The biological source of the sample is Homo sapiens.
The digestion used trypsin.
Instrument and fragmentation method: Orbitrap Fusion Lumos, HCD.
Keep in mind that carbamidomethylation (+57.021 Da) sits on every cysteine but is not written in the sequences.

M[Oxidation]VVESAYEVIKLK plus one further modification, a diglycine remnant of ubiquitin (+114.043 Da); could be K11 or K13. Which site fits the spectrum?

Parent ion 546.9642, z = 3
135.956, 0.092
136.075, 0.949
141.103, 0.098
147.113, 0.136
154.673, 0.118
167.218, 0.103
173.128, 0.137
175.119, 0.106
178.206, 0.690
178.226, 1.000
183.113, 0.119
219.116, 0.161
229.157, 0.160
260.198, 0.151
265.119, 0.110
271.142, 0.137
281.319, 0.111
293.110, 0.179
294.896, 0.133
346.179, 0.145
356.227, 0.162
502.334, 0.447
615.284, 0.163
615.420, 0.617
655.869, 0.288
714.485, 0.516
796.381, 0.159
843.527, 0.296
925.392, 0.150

Ion(s) y1 at 147.113 and y2 at 260.198: match for K11, no match for K13. M[Oxidation]VVESAYEVIK[GG]LK, with K11 as the site.

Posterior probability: 0.99
Fragment assignments: 147.113 [y1], 260.198 [y2], 502.334 [y3], 615.420 [y4], 714.485 [y5], 843.527 [y6], 346.179 [b3], 925.392 [b8], 183.113 [b2-CH4SO], 615.284 [b6-H2O], 219.116 [a2], 265.119 [internal-YE-CO], 293.110 [internal-YE], 356.227 [internal-IK[GG]], 136.075 [imm(Y)]